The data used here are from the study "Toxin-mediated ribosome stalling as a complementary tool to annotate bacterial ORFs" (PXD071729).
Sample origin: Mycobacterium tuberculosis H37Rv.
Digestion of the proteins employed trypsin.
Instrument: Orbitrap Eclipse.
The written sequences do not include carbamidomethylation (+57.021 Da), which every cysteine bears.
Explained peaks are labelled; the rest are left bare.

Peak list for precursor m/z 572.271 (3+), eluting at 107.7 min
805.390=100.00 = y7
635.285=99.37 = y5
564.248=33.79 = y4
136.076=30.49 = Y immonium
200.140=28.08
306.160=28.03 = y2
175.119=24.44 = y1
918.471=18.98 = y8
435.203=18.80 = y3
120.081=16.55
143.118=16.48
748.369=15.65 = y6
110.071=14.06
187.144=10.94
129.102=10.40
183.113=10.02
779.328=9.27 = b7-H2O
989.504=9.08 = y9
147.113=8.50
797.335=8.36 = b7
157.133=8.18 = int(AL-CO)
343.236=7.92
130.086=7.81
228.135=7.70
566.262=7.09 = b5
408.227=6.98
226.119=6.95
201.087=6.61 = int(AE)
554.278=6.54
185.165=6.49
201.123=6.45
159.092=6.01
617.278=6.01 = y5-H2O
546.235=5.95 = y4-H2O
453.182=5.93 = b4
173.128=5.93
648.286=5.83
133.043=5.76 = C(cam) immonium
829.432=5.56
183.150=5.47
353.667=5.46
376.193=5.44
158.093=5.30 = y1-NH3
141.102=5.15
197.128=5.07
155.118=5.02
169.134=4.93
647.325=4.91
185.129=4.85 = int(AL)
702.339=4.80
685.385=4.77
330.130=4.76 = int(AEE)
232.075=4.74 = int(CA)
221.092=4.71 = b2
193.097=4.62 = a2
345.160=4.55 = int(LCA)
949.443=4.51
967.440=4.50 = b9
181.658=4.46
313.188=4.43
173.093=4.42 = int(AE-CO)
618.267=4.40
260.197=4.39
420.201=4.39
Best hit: YGMTLCALGIAEEMR
Probability: 99%
Modifications: only the fixed ones; Monoisotopic mass: 1713.7888 Da; Explained intensity: 64%; Bond coverage: 12 of 14; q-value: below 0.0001; Protein match: Possible iron-regulated short-chain dehydrogenase/reductase (Rv3224, O05842); Position in protein: 167-181